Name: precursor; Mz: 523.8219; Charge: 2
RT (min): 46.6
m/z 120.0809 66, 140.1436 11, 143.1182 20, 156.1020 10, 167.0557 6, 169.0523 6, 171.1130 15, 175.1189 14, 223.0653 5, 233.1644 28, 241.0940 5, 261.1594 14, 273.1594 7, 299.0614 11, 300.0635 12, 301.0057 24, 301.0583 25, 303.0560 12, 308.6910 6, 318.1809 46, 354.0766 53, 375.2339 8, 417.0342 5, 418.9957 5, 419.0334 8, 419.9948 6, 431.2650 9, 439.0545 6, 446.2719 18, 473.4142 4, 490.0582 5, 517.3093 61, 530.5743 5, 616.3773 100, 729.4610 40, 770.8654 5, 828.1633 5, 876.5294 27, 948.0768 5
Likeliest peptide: GIFIVAAK(lac)R, probability 90%
Calculated mass: 1045.6284 Da | Precursor mass error: +0.8 ppm | Cleavages seen: 7 of 8 | From protein: 3-ketoacyl-CoA thiolase, mitochondrial (LOC113207220, A0A6J1SEL8) | Position in protein: 7-15 | Precursor neutral mass: 1045.629 Da
Peaks accounted for:
120.0809  imm(F)
143.1182  a2+
171.1130  b2+
175.1189  y1+
233.1644  internal IF-CO
261.1594  internal IF
308.6910  y5++
318.1809  b3+
375.2339  y2+
431.2650  b4+
446.2719  y3+
517.3093  y4+
616.3773  y5+
729.4610  y6+
876.5294  y7+

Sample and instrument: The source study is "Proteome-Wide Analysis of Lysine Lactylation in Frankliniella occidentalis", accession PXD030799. The material is from Frankliniella sp. BIOUG14947-G11. The sample: material: whole insect; extract: anti-lactyllysine immunoaffinity enrichment. Proteins were cut into peptides with trypsin. These are HCD spectra acquired on Q Exactive HF.